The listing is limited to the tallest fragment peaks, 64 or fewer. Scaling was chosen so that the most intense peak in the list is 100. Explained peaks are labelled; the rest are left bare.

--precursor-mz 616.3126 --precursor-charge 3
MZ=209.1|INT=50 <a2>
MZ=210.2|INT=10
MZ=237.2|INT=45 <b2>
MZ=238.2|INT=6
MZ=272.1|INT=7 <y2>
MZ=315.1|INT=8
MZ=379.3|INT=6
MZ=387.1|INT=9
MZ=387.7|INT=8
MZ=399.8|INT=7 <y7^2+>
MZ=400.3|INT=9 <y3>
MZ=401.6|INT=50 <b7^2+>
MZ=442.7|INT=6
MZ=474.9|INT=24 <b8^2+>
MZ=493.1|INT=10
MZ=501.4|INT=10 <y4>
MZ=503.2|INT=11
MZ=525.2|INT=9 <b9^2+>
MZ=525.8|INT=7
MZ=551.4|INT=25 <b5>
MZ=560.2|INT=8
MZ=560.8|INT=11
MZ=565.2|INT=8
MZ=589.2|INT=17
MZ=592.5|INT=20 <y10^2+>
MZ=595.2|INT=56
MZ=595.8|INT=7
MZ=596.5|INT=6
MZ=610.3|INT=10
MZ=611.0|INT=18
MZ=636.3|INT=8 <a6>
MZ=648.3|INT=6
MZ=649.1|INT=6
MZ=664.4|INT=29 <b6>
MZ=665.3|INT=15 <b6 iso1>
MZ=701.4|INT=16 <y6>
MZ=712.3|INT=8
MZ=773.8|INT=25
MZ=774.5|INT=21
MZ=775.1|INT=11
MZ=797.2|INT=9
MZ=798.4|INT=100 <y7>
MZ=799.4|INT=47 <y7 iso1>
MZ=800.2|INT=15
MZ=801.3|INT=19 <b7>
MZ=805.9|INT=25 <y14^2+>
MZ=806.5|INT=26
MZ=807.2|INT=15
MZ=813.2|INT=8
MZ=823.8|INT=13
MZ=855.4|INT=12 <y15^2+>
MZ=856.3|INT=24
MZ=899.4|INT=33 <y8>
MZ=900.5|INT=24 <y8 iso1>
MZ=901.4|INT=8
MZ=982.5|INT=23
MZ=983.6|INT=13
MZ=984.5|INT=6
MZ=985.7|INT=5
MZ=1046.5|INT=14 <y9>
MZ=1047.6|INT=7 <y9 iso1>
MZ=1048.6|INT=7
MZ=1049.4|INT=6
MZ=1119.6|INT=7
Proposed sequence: HVGQEIHM[Oxidation]TPSITQPR
Assignment confidence: 0.99
PTMs: oxidation on M8
Precursor error: +0.2 ppm
Neutral mass: 1845.916 Da
Specificity: one end was not made by the enzyme
Order not fixed by the main ion series: G3-E5, S11-I12, P15-R16

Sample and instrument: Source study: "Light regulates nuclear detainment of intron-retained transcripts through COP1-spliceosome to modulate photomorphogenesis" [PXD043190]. The sample was obtained from Arabidopsis thaliana. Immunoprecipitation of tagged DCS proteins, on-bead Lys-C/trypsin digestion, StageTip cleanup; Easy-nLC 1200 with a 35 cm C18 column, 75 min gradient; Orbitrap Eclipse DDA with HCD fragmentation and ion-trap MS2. Recorded for this sample: genotype: DCS5 overexpression (YFP tag); treatment: immunoprecipitation bait DCS5 (YFP tag). Protease: trypsin. MS2 fragmentation method: HCD. Low-resolution MS/MS; allow 0.5 m/z on fragment masses.